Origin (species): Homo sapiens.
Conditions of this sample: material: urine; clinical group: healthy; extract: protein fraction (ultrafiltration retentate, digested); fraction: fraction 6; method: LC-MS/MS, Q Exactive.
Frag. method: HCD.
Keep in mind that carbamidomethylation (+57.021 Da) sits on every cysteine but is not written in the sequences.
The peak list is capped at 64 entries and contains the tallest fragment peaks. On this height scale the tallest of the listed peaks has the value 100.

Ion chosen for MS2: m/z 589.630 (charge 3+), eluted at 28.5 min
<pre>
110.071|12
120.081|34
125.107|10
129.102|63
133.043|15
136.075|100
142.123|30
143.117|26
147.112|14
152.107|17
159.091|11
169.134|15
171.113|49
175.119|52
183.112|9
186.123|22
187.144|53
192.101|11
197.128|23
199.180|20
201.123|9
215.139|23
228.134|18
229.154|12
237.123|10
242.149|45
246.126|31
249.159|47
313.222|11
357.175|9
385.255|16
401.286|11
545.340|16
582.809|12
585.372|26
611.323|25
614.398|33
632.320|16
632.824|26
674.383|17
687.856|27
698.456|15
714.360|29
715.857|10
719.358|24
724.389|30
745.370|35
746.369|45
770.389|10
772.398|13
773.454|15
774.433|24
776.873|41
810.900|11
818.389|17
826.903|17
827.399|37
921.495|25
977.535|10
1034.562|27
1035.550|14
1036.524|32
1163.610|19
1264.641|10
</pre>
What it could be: {"LTN[Deamidated]SEGKDFCGGVIIR": 0.99}
Modifications: deamidation on N3 | Formula: C75H123N21O26S | Theoretical neutral mass: 1765.8669 Da | From protein: Vitamin K-dependent protein Z (PROZ, P22891) | Protein positions: 194-209 | Protein's organism: Homo sapiens | Neutral mass: 1765.868 Da | Order not shown by the fragments: S4-E5, G11-V13
Identified fragments: a2 187.14; y1 175.12; y14++ 776.87; y15++ 827.40; immonium F 120.08; y6 614.40; y9 1036.52; y8 921.50; y11++ 611.32; y13++ 719.36; y7 774.43; b2-H2O 197.13; b2 215.14; y15-H2O++ 818.39; immonium C(cam) 133.04; y10++ 582.81; y3 401.29; b7-H2O++ 357.18
Likely interfering peptide: LGAVYTEGGFVEGVNKK [z=3] - y1 147.11; b2 171.11; b3 242.15; y5 545.34; y6 674.38; y7 773.45; y9 977.54; y10 1034.56; y11 1163.61